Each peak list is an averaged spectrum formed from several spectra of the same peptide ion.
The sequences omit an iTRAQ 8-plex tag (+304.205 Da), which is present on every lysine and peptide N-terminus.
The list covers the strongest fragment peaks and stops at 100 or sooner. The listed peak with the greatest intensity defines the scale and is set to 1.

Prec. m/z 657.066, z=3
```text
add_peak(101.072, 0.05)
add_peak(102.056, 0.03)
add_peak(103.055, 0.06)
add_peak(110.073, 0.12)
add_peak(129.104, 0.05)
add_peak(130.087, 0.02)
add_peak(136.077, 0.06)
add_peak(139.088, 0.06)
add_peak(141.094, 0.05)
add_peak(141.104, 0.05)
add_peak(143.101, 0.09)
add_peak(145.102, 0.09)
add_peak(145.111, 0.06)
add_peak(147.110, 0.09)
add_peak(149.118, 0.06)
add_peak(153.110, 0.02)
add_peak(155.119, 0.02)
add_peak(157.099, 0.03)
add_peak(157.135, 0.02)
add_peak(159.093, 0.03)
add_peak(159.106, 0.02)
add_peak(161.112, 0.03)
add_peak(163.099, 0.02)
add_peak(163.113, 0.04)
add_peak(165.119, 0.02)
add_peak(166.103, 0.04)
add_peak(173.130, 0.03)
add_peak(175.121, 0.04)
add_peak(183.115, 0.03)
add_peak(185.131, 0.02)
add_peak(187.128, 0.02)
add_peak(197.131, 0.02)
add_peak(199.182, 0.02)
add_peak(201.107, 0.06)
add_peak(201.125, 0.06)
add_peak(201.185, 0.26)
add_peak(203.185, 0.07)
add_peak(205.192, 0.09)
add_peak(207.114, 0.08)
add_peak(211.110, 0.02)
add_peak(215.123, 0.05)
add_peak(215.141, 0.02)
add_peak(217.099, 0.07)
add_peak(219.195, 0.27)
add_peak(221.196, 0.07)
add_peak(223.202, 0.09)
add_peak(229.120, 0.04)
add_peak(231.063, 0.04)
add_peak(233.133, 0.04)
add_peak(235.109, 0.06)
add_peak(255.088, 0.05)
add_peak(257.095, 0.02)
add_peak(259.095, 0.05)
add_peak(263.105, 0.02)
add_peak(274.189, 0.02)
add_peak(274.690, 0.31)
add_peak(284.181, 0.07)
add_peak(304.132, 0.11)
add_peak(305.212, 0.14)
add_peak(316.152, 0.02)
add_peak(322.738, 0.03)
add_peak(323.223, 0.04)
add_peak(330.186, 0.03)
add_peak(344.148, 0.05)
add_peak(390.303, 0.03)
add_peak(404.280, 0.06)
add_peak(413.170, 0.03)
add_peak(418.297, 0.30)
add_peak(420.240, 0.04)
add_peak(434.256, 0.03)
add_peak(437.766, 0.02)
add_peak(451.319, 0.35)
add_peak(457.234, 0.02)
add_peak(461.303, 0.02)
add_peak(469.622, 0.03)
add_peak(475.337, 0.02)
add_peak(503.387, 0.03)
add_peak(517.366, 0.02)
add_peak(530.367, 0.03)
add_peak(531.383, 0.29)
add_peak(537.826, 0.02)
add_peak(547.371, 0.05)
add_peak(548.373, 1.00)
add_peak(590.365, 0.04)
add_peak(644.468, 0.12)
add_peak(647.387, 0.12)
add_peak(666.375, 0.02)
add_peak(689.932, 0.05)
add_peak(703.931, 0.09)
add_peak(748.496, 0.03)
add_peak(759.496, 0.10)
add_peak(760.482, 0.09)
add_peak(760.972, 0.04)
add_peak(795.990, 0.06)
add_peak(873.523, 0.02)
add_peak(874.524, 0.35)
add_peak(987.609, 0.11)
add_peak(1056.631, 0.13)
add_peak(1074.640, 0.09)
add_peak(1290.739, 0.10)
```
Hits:
1. LLIDDLSFSIPK (high, 99%)
Chemical formula: C78[13C]14H153N19[15N]2O25
Theoretical neutral mass: 1968.1757 Da
Share of listed intensity explained: 52%
Assigned peaks:
y2: 548.373
b5: 874.524
y1: 451.319
y2^2: 274.690
b1: 418.297
b2: 531.383
cleaved tag: 305.212
b7-18: 1056.631
b3: 644.468
b6: 987.609
b4: 759.496
b9-18: 1290.739
b7: 1074.640
int SF-28: 207.114
int SF-18: 217.099
int LS: 201.125
int SF: 235.109
int IDD: 344.148
int ID: 229.120
int DD: 231.063
int LS-28: 173.130
y4: 748.496
y2-18: 530.367
int LS-18: 183.115
a2: 503.387
a1: 390.303
int LIDD: 457.234
int DLS: 316.152

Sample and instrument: Organism of origin: Escherichia coli. Ion dissociation was performed by HCD.